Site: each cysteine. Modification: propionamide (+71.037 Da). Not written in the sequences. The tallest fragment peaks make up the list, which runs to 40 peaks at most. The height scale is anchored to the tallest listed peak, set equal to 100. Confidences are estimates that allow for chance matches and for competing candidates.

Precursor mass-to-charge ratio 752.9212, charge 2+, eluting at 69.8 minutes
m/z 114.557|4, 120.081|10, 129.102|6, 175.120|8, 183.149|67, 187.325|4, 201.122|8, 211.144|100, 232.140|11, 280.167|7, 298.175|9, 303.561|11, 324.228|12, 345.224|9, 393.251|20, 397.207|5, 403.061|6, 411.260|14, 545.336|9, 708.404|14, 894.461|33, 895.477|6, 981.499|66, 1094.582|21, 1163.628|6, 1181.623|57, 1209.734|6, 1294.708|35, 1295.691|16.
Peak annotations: 175.120 -> y1, 232.140 -> y2, 345.224 -> y3, 545.336 -> y5, 708.404 -> y6, 894.461 -> y8, 981.499 -> y9, 1094.582 -> y10, 1181.623 -> y11, 1294.708 -> y12, 211.144 -> b2, 324.228 -> b3, 411.260 -> b4, 393.251 -> b4-H2O, 183.149 -> a2, 201.122 -> IS internal
First choice: PLISLSGEYSIIGR, 0.99
Mods: none
Elemental formula: C68H113N17O21
Explained intensity: 84%
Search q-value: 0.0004
Precursor neutral mass: 1503.828 Da
Specificity: one end was not made by the enzyme
Residues whose order the peaks leave open: P1-L2, G7-E8, S10-I11

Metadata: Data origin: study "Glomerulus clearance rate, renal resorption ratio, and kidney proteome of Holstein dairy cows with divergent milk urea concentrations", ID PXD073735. Sample species: Bos taurus. Recorded for this sample: strain: German Holstein; material: kidney cortex and medulla; medium: total mixed ration, 15% crude protein. Proteolysis: trypsin. The instrument in this experiment was Q Exactive HF.